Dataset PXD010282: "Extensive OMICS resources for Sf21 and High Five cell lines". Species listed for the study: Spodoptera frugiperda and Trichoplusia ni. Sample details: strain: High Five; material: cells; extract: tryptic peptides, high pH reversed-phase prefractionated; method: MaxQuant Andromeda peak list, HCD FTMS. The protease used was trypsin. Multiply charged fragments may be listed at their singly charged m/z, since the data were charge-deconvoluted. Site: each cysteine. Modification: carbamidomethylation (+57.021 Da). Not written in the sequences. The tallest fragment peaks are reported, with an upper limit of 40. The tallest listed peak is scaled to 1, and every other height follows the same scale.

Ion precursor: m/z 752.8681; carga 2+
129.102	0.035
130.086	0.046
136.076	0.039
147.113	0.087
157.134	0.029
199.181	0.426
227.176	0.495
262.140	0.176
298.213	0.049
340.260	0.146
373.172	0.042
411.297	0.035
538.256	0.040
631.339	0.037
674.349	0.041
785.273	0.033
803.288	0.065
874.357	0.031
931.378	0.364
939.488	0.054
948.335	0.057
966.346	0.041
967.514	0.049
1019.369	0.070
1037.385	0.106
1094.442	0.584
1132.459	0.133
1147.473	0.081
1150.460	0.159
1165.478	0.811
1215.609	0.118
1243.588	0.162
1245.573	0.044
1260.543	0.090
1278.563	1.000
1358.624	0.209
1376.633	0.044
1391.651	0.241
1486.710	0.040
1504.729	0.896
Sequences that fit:
1. LLLAYGGQEFEDK + a sodium ion in place of a proton (+21.982 Da) (site open), 0.90
Precursor neutral mass: 1503.722 Da
Explained peaks:
- 129.102: y1-H2O+
- 130.086: y1-NH3+
- 136.076: imm(Y)
- 147.113: y1+
- 199.181: a2+
- 227.176: b2+
- 262.140: y2+
- 298.213: LLA internal
- 340.260: b3+
- 373.172: y3-H2O+
- 411.297: b4+
- 538.256: y4+
- 874.357: y7+
- 931.378: y8+
- 1094.442: y9+
- 1147.473: y10-H2O+
- 1165.478: y10+
- 1215.609: a11+
- 1243.588: b11+
- 1260.543: y11-H2O+
- 1278.563: y11+
- 1358.624: b12+
- 1391.651: y12+
- 1504.729: parent+